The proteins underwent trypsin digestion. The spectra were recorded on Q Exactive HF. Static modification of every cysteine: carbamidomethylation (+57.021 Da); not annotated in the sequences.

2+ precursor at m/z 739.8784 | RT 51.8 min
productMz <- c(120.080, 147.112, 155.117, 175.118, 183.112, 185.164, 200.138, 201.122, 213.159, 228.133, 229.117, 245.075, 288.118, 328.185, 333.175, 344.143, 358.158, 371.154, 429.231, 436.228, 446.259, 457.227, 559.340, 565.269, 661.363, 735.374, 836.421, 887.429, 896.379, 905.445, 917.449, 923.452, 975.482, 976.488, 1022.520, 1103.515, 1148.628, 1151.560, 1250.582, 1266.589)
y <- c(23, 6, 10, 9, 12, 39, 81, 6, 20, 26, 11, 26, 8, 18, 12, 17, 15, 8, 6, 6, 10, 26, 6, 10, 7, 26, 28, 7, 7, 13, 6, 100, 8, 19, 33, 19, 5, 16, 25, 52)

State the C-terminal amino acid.
Arginine, written R.

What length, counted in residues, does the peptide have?
Residues: 13.

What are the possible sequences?
1. VLDEVSTGIENFR | 99%

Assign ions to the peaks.
ion	m/z
y8	923.452
y11	1266.589
a2	185.164
y9	1022.520
y7	836.421
int(DE)	245.075
y6	735.374
b4	457.227
F immonium	120.080
b2	213.159
b3	328.185
int(DEV)	344.143
y10	1151.560
int(LDE)	358.158
y8-H2O	905.445
int(LD)	229.117
y4	565.269
y1	175.118
a4	429.231
int(LD-CO)	201.122
y3	436.228

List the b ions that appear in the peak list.
b2, b3 and b4.

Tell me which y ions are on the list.
y1, y3, y4, y6, y7, y8, y9, y10 and y11.

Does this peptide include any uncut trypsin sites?
Missed sites: 0.

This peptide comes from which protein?
Tropomyosin-2-like (LOC116287308, A0A6P8H2K8, Actinia tenebrosa), residues 215 to 227.